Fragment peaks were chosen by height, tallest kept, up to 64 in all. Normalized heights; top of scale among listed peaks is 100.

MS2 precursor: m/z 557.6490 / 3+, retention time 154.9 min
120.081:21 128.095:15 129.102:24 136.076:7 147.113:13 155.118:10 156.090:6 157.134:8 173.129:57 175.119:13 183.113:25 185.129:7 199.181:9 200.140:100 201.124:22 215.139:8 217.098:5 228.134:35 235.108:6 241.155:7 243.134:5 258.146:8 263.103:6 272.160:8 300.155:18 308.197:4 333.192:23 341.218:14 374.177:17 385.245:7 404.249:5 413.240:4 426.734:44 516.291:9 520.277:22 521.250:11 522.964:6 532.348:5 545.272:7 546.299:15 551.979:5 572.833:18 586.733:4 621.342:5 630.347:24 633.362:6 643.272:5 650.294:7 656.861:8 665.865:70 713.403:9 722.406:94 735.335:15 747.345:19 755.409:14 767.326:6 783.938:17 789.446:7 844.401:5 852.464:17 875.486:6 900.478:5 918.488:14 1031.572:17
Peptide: NLLADILEQEKKEK
How sure: 0.99
Intensity explained: 52%
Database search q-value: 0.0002
Source protein: LD23562p (EG:8D8.4, Q8MR29)
Taxon: Drosophila melanogaster
Residues whose order the peaks leave open: N1-L2, Q9-E10, K12-E13
Ions assigned: 129.102 is y1-H2O, 147.113 is y1, 157.134 is int LA-CO, 185.129 is int LA, 200.140 is a2, 215.139 is int LE-CO, 228.134 is b2, 243.134 is int LE, 258.146 is y2-H2O, 300.155 is int LAD, 341.218 is b3, 404.249 is y3, 413.240 is int LLAD, 516.291 is y8++, 532.348 is y4, 551.979 is p-NH3+++, 572.833 is y9++, 621.342 is y10-H2O++, 630.347 is y10++, 656.861 is y11-H2O++, 665.865 is y11++, 713.403 is y12-H2O++, 722.406 is y12++, 789.446 is y6, 900.478 is y7-H2O, 918.488 is y7, 1031.572 is y8

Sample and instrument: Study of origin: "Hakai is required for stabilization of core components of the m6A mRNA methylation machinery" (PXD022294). The specimen is from Drosophila melanogaster. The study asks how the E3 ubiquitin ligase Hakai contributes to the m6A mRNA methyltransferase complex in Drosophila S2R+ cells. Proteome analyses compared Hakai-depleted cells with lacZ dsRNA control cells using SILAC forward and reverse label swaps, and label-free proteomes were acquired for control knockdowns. Conditions of this sample: strain: S2R+; material: cells; genotype: control knockdown (lacZ dsRNA). Proteolysis was carried out with trypsin. Instrument and fragmentation method: Q Exactive Plus, HCD.